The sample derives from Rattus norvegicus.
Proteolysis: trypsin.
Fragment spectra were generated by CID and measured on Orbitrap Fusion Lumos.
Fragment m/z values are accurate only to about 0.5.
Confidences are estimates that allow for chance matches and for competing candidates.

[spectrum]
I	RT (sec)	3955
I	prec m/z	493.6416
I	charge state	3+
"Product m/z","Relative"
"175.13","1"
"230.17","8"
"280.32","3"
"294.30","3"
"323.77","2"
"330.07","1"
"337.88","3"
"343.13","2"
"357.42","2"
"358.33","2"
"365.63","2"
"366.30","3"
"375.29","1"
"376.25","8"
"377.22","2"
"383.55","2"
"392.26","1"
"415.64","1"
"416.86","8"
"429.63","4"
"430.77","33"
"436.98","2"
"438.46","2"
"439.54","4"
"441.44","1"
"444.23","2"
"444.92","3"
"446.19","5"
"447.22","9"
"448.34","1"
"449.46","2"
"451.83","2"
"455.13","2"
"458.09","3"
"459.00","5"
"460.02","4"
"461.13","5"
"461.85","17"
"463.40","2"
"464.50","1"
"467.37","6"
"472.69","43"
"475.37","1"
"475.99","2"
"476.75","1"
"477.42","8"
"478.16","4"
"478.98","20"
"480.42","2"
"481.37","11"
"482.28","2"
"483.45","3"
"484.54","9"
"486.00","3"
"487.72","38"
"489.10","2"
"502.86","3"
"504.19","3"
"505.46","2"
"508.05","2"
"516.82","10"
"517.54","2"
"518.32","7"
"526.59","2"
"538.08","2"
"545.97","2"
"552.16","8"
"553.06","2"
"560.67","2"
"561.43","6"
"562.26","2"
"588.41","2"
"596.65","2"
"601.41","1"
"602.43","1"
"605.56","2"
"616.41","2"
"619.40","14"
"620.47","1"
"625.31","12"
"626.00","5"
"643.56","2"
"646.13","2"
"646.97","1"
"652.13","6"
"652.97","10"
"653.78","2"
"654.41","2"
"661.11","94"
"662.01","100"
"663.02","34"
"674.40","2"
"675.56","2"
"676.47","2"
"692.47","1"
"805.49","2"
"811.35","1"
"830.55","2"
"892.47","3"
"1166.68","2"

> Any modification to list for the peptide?
Yes: a TMT 6/10/11-plex tag on the N-terminus, a TMT 6/10/11-plex tag on K1 and a TMT 6/10/11-plex tag on K8.

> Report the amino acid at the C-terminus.
K = lysine.

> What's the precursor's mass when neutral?
Taking the proton mass 1.00728 off the m/z and then multiplying by 3 gives 1477.903 Da.

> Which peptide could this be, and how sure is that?
[+229.1629]-K[+229.1629]SGETAAK[+229.1629]
Est. probability: 0.99

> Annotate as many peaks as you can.
b5-H2O^2 or b5-NH3^2 = 472.69 | parent-H2O^3 = 487.72 | b4^2 = 430.77 | y4 = 619.40 | b5^2 = 481.37 | b6^2 = 516.82 | y2 = 447.22 | b7^2 = 552.16 | y1 = 376.25 | y3 = 518.32 | b1^2 = 294.30 | y7 = 892.47 | b2^2 = 337.88 | y1 iso1 = 377.22 | y4 iso1 = 620.47 | y2 iso1 = 448.34

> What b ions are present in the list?
b1, b2, b4, b5, b6 and b7.

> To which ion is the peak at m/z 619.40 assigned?
The ion observed at m/z 619.40 is y4. It represents the last 4 residues (TAAK), charge 1+.

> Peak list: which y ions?
y1, y2, y3, y4 and y7.